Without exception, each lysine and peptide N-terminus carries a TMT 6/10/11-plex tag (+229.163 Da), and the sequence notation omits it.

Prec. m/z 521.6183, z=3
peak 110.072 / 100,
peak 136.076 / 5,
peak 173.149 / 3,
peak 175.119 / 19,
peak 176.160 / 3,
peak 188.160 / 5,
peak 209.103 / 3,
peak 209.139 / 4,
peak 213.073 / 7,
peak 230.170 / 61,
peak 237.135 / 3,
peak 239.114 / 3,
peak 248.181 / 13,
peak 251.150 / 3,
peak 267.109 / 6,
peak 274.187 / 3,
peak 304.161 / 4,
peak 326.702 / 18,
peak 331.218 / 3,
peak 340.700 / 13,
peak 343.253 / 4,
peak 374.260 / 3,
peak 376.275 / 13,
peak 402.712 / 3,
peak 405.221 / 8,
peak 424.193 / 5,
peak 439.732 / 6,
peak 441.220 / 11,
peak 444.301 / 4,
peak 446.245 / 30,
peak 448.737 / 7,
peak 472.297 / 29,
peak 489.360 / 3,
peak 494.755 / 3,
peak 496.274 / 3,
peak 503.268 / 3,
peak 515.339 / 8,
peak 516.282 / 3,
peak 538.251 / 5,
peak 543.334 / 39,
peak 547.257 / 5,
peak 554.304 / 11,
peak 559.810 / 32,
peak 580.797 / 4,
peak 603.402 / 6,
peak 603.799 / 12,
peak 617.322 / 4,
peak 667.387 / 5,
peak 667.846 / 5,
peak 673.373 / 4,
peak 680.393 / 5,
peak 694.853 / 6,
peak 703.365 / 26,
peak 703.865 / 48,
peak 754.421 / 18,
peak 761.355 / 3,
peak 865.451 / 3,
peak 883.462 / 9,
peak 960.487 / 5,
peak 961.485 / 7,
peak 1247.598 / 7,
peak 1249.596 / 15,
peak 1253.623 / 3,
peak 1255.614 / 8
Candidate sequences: {"LEAHESLLHER": 0.99}
Modifications: only the fixed ones; Molecular formula: C65[13C]4H112N19[15N]O21; Precursor error: -5.4 ppm; Bond coverage: 10 of 10; From protein: Titin (TTN, A0A5F5PKC5); Residues: 3292-3302; Taxon: Equus caballus; Observed mass: 1561.833 Da; Residues whose order the peaks leave open: none
Peak labels: y1+ at 175.119 | y2+ at 304.161 | y3+ at 441.220 | y4+ at 554.304 | y5+ at 667.387 | y6+ at 754.421 | y7+ at 883.462 | b1+ at 343.253 | b2+ at 472.297 | b3+ at 543.334 | b4+ at 680.393 | b4++ at 340.700 | b5++ at 405.221 | b6++ at 448.737 | y3-NH3+ at 424.193 | y7-H2O+ at 865.451 | b6-H2O++ at 439.732 | b7-H2O++ at 496.274 | a2+ at 444.301 | a3+ at 515.339 | int(AH) at 209.103 | int(HE-CO) at 239.114 | int(LH) at 251.150 | int(HE) at 267.109 | immonium H at 110.072 | tag ion at 230.170

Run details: Source species: Equus caballus. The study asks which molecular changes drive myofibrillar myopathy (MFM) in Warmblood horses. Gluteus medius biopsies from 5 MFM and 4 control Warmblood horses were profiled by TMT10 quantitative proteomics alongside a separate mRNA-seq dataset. Proteins were digested with trypsin. Measured on Q Exactive HF.